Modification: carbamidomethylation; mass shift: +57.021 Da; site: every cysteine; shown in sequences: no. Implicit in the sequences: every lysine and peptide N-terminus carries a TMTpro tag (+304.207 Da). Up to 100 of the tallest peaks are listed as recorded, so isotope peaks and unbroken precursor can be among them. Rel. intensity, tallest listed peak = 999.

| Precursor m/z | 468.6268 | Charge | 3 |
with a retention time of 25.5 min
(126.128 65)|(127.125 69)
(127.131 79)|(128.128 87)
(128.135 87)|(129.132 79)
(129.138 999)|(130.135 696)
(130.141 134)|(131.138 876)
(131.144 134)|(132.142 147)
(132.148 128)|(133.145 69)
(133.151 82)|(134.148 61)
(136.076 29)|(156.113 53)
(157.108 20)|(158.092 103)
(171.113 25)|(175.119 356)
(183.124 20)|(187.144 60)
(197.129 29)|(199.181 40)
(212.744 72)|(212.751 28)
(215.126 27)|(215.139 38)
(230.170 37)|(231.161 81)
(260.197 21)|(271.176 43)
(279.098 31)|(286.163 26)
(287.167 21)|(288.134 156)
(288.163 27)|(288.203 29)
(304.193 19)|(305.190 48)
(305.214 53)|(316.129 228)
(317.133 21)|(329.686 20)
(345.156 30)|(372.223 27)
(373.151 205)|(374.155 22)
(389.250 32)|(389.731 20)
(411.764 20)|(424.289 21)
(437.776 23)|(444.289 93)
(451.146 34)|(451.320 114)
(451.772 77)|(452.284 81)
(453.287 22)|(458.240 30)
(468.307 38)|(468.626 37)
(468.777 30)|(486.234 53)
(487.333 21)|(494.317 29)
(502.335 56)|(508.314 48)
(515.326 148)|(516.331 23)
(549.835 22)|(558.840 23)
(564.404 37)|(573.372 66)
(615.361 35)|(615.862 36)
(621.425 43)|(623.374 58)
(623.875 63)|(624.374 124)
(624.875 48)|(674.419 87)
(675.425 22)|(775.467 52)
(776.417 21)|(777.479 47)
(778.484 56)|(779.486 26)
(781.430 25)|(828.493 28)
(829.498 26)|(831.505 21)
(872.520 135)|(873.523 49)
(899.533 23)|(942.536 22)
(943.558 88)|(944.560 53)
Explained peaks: 175.12 (y1); 288.20 (y2); 389.25 (y3); 502.34 (y4); 573.37 (y5); 674.42 (y6); 775.47 (y7); 872.52 (y8); 943.56 (y9); 231.16 (b1^2); 831.51 (b5); 451.77 (b6^2); 508.31 (b7^2); 558.84 (b8^2); 157.11 (y1-18); 158.09 (y1-17); 271.18 (y2-17); 372.22 (y3-17); 515.33 (b2-17); 549.84 (b8-18^2); 468.63 (precursor^3); 305.21 (tag ion); 126.13 (reporter); 127.13 (reporter); 127.13 (reporter); 128.13 (reporter); 128.14 (reporter); 129.13 (reporter); 129.14 (reporter); 130.14 (reporter); 130.14 (reporter); 131.14 (reporter); 131.14 (reporter); 132.14 (reporter); 132.15 (reporter); 133.15 (reporter); 133.15 (reporter); 134.15 (reporter); 516.33 (b2-17 iso1); 675.43 (y6 iso1); 873.52 (y8 iso1); 944.56 (y9 iso1)
Leading candidate: RAPTTALTLR (very high, 99%)
Mods: only the fixed ones; Formula: C55[13C]7H111N17[15N]2O17; Monoisotopic mass: 1402.8581 Da; Matched intensity: 67%; Cleavages seen: 9 of 9; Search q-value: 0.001; Protein match: SH3 and multiple ankyrin repeat domains protein 2 (Shank2, Q9QX74); Organism: Rattus norvegicus

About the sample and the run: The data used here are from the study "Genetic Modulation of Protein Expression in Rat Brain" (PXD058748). Taxon: Rattus norvegicus. Sample conditions: material: whole brain. Peptides were produced with trypsin as the protease. Instrument: Orbitrap Fusion; fragmentation: HCD.